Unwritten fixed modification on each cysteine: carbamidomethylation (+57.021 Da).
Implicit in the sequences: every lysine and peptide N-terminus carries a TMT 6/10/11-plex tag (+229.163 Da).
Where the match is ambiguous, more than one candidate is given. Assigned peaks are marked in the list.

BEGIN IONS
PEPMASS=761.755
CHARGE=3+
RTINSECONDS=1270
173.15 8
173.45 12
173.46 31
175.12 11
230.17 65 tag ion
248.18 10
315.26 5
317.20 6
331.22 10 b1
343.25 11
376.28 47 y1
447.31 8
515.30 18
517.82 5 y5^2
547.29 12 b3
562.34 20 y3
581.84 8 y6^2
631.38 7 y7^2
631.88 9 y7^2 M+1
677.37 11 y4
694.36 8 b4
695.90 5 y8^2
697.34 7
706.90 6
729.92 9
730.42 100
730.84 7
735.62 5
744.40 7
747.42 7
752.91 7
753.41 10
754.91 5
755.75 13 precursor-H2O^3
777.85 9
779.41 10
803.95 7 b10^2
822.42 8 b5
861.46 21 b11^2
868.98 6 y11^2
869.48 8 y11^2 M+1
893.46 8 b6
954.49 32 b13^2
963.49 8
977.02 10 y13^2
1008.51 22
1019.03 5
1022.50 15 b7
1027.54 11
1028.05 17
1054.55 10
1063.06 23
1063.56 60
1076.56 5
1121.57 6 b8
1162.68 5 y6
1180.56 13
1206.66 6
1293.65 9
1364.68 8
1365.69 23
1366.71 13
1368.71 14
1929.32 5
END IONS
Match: TSEFQAEVQKDADK
Reliability: confident, 99%
Modifications: only the fixed ones
Formula: C91[13C]12H166N21[15N]3O33
Matched intensity: 38%
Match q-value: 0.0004
Observed mass: 2282.243 Da

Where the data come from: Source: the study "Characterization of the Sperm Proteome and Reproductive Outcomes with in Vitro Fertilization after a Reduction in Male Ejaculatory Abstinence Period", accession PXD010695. The sample was obtained from Homo sapiens. Experimental condition: material: sperm from semen; clinical group: normal. Protease for the digest: trypsin. Instrument: Orbitrap Fusion, HCD.